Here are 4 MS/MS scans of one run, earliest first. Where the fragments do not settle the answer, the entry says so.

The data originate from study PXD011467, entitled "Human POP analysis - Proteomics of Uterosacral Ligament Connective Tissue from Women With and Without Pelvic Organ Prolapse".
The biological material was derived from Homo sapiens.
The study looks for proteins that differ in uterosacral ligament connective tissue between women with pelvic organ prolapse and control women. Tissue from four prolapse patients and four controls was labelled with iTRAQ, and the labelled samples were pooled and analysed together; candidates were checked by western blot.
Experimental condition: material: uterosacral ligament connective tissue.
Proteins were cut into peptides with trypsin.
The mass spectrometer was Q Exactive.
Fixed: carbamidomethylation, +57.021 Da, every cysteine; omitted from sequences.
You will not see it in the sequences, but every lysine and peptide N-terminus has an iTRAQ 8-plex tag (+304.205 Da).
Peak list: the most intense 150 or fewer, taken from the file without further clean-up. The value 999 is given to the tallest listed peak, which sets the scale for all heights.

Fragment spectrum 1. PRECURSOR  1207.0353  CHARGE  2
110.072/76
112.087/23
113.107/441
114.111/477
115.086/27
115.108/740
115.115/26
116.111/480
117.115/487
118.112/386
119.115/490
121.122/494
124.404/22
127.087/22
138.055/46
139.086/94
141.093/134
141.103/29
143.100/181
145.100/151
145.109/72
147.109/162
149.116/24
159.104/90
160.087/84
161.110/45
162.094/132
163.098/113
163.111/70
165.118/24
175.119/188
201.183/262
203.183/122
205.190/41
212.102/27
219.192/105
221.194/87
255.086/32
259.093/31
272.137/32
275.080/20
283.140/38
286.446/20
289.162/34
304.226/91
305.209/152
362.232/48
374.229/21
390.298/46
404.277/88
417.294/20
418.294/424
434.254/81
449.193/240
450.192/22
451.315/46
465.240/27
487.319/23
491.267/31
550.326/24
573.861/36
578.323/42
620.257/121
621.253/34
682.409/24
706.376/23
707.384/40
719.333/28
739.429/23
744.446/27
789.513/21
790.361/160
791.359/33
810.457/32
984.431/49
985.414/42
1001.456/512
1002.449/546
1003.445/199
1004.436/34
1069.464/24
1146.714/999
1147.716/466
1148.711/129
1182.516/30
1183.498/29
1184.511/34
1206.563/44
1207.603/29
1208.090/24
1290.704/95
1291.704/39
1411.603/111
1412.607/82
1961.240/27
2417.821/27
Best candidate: LCQCSDN[Deamidated]IDPNAVGNCNR at M+1 - very weak, 35%; else LCQCSDNIDPN[Deamidated]AVGNCNR at M+1 - very weak, 35%; else LCQ[Deamidated]CSDNIDPNAVGNCNR at M+1 - very weak, 15%
Protein: Laminin subunit gamma-1 (LAMC1, P11047)
Taxon: Homo sapiens
Peak identities for the leading candidate: 115.108 (reporter ion) | 1001.456 (y9) | 121.122 (reporter ion) | 119.115 (reporter ion) | 117.115 (reporter ion) | 116.111 (reporter ion) | 114.111 (reporter ion) | 113.107 (reporter ion) | 418.294 (b1) | 118.112 (reporter ion) | 449.193 (y3) | 175.119 (y1) | 790.361 (y7) | 620.257 (y5) | 1411.603 (b9) | 1412.607 (b9 isotope) | 984.431 (y9-17) | 390.298 (a1) | 578.323 (b2) | 707.384 (b3 isotope) | 283.140 (int. PNA) | 289.162 (y2) | 1184.511 (b7 isotope) | 791.359 (y7 isotope) | 272.137 (y2-17) | 1183.498 (b7) | 719.333 (y6) | 115.115 (reporter ion) | 550.326 (a2) | 706.376 (b3) | 112.087 (immonium R-17) | 450.192 (y3 isotope)

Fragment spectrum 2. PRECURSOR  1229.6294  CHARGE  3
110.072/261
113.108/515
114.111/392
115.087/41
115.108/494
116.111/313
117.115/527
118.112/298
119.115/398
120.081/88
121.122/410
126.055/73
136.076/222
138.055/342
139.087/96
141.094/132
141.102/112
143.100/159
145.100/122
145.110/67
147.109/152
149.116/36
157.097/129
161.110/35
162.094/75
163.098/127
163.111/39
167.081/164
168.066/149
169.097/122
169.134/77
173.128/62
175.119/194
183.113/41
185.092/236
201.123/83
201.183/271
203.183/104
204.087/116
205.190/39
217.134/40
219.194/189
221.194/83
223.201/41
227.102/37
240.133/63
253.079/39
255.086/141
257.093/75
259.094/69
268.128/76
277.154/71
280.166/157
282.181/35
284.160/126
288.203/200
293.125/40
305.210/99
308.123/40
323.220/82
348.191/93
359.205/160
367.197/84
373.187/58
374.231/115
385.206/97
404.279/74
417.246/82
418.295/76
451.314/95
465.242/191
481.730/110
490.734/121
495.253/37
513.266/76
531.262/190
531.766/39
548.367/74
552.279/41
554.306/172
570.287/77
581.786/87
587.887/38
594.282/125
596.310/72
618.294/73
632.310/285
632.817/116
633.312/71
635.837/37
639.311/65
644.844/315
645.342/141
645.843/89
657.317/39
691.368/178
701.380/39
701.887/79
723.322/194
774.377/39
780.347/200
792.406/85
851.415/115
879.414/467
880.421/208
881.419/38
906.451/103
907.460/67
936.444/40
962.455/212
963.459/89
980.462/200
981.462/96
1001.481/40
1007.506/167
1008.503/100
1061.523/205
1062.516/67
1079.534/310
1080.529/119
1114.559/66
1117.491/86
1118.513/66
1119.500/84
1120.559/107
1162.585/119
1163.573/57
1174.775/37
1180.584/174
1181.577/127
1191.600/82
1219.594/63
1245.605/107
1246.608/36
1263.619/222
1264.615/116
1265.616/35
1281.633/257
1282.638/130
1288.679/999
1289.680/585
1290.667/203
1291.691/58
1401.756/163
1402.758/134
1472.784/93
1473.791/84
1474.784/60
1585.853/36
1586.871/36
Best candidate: CEEGVTVTTPSLSGAGSYLALPALTNTHHELR at M+1 - very strong, 99%
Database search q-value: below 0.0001
Protein: Basement membrane-specific heparan sulfate proteoglycan core protein (HSPG2, P98160)
Taxon: Homo sapiens
Peak identities: 1288.679 (y11) | 1289.680 (y11 isotope) | 117.115 (reporter ion) | 113.108 (reporter ion) | 115.108 (reporter ion) | 879.414 (b5) | 121.122 (reporter ion) | 119.115 (reporter ion) | 114.111 (reporter ion) | 644.844 (y11^2) | 116.111 (reporter ion) | 1079.534 (b7) | 118.112 (reporter ion) | 110.072 (immonium H) | 1281.633 (b9) | 185.092 (int. PS) | 136.076 (immonium Y) | 1263.619 (b9-18) | 962.455 (b6-18) | 880.421 (b5 isotope) | 1061.523 (b7-18) | 288.203 (y2) | 780.347 (b4) | 980.462 (b6) | 723.322 (b3) | 175.119 (y1) | 465.242 (b1) | 691.368 (y5) | 1180.584 (b8) | 554.306 (y4) | 1007.506 (y8) | 167.081 (int. PS-18) | 1401.756 (y12) | 645.342 (y11^2 isotope) | 1402.758 (y12 isotope) | 1282.638 (b9 isotope) | 157.097 (int. GV) | 1181.577 (b8 isotope) | 594.282 (b2) | 169.097 (int. PA) | 1162.585 (b8-18) | 1080.529 (b7 isotope) | 1264.615 (b9-18 isotope) | 851.415 (a5) | 141.102 (int. PA-28) | 906.451 (y7) | 1008.503 (y8 isotope) | 305.210 (tag ion) | 385.206 (int. PSLS) | 981.462 (b6 isotope) | 1472.784 (y13) | 348.191 (int. YLA) | 963.459 (b6-18 isotope) | 645.843 (y11^2 2nd isotope) | 792.406 (y6) | 1473.791 (y13 isotope) | 201.123 (int. VT) | 1191.600 (y10) | 417.246 (y3) | 701.887 (y12^2 isotope) | 513.266 (int. PSLSGA) | 596.310 (y10^2) | 277.154 (int. YL) | 259.094 (int. EE) | 907.460 (y7 isotope) | 173.128 (int. VT-28) | 1474.784 (y13 2nd isotope) | 552.279 (y9-17^2) | 183.113 (int. VT-18) | 308.123 (int. GSY) | 701.380 (y12^2) | 881.419 (b5 2nd isotope) | 635.837 (y11-18^2) | 495.253 (y8-18^2) | 1585.853 (y14) | 1265.616 (b9-18 2nd isotope) | 282.181 (int. ALP)

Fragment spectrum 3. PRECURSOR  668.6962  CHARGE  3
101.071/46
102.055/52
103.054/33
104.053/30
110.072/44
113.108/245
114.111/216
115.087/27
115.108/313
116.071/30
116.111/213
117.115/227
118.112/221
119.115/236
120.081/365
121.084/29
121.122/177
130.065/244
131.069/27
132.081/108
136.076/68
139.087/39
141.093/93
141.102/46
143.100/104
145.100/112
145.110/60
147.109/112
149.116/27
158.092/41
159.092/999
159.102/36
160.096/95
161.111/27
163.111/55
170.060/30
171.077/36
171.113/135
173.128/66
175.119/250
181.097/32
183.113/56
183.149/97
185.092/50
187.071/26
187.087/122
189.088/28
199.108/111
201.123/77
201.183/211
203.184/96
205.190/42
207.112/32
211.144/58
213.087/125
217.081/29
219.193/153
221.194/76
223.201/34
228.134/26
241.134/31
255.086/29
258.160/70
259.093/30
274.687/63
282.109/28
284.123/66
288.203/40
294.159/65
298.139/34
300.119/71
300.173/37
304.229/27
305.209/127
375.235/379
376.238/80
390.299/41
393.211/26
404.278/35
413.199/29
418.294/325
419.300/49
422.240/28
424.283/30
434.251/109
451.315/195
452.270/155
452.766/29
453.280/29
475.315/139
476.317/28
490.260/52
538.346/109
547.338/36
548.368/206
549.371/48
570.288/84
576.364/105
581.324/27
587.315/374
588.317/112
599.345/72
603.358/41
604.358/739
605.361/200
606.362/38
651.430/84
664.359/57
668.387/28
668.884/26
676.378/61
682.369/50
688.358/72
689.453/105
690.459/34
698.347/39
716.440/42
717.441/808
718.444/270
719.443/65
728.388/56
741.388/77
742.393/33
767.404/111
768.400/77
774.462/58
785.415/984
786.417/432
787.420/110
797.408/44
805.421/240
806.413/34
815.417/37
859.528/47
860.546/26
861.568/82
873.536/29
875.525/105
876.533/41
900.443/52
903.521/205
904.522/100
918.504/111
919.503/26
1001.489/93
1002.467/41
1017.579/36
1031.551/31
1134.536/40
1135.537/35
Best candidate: LGELWVTDPTPDSLR at M+1 - very strong, 99%
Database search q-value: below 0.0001
Protein: Tenascin-X (TNXB, P22105)
Taxon: Homo sapiens
Peak identities: 159.092 (immonium W) | 785.415 (y7) | 717.441 (b4) | 604.358 (b3) | 786.417 (y7 isotope) | 375.235 (y3) | 587.315 (y5) | 418.294 (b1) | 115.108 (reporter ion) | 718.444 (b4 isotope) | 175.119 (y1) | 113.108 (reporter ion) | 119.115 (reporter ion) | 117.115 (reporter ion) | 118.112 (reporter ion) | 114.111 (reporter ion) | 116.111 (reporter ion) | 903.521 (b5) | 605.361 (b3 isotope) | 121.122 (reporter ion) | 475.315 (b2) | 171.113 (int. PT-28) | 213.087 (int. DP) | 588.317 (y5 isotope) | 199.108 (int. PT) | 767.404 (y7-18) | 787.420 (y7 2nd isotope) | 576.364 (a3) | 875.525 (a5) | 689.453 (a4) | 904.522 (b5 isotope) | 160.096 (immonium W isotope) | 1001.489 (y9) | 570.288 (y5-17) | 376.238 (y3 isotope) | 768.400 (y7-18 isotope) | 201.123 (int. VT) | 688.358 (y6) | 300.119 (int. PDS) | 173.128 (int. VT-28) | 719.443 (b4 2nd isotope) | 294.159 (y5^2) | 183.113 (int. VT-18) | 900.443 (y8) | 102.055 (immonium E) | 490.260 (y4) | 185.092 (int. DP-28) | 419.300 (b1 isotope) | 876.533 (a5 isotope) | 158.092 (y1-17) | 390.299 (a1) | 288.203 (y2) | 606.362 (b3 2nd isotope) | 690.459 (a4 isotope) | 181.097 (int. PT-18) | 413.199 (int. VTDP) | 217.081 (int. TD) | 282.109 (int. PDS-18) | 189.088 (int. TD-28) | 476.317 (b2 isotope) | 187.071 (int. GE) | 393.211 (y7^2)

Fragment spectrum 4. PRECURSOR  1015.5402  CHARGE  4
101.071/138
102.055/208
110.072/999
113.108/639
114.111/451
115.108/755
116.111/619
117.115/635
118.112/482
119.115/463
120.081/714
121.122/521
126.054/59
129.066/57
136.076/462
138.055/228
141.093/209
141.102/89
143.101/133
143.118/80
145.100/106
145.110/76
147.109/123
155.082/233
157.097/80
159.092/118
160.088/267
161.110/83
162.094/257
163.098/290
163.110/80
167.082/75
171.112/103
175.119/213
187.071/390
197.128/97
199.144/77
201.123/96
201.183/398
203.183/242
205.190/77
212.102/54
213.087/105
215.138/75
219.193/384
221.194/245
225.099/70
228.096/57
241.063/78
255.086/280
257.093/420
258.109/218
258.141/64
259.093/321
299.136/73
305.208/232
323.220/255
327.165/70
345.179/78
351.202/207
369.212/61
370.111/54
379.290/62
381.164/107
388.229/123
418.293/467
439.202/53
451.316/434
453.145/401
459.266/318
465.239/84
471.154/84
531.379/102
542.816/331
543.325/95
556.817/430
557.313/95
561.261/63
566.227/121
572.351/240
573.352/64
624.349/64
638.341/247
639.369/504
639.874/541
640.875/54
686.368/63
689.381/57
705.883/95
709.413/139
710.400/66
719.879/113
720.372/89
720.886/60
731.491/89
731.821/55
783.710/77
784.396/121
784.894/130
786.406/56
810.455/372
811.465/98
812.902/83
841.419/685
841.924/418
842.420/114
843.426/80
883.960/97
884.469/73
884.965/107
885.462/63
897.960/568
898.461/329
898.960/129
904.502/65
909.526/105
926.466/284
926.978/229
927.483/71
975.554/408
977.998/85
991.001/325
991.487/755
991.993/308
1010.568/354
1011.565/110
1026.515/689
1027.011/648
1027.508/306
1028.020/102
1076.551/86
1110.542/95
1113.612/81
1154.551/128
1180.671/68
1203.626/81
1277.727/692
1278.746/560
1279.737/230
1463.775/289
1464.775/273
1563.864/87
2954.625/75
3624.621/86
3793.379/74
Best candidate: ILTVEDHYYEGGIGEAVSSAVVGEPGITVTHLAVNR at M+2 - very strong, 99%
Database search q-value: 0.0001
Protein: Transketolase (TKT, P29401)
Taxon: Homo sapiens
Peak identities: 110.072 (immonium H) | 115.108 (reporter ion) | 1277.727 (y12) | 1026.515 (b16^2) | 841.419 (b12^2) | 1027.011 (b16^2 isotope) | 113.108 (reporter ion) | 117.115 (reporter ion) | 116.111 (reporter ion) | 897.960 (b13^2) | 639.874 (y12^2 isotope) | 121.122 (reporter ion) | 639.369 (y12^2) | 118.112 (reporter ion) | 418.293 (b1) | 119.115 (reporter ion) | 136.076 (immonium Y) | 114.111 (reporter ion) | 556.817 (b7^2) | 841.924 (b12^2 isotope) | 975.554 (b6) | 187.071 (int. EG) | 810.455 (y7) | 1010.568 (y9) | 898.461 (b13^2 isotope) | 991.001 (b15^2) | 459.266 (y4) | 1027.508 (b16^2 2nd isotope) | 1463.775 (y14) | 926.466 (b14^2) | 1464.775 (y14 isotope) | 638.341 (b8^2) | 572.351 (y5) | 155.082 (int. PG) | 258.109 (int. GEA) | 175.119 (y1) | 102.055 (immonium E) | 709.413 (y6) | 784.894 (b10^2 isotope) | 898.960 (b13^2 2nd isotope) | 388.229 (y3) | 784.396 (b10^2) | 842.420 (b12^2 2nd isotope) | 719.879 (b9^2) | 1011.565 (y9 isotope) | 909.526 (y8) | 171.112 (int. GI) | 531.379 (b2) | 811.465 (y7 isotope) | 197.128 (int. LT-18) | 201.123 (int. TV) | 1110.542 (b18-18^2) | 731.491 (b4) | 812.902 (b11^2) | 157.097 (int. VG) | 143.118 (int. GI-28) | 199.144 (int. VV) | 215.138 (int. LT) | 1180.671 (y11) | 573.352 (y5 isotope) | 369.212 (int. PGIT)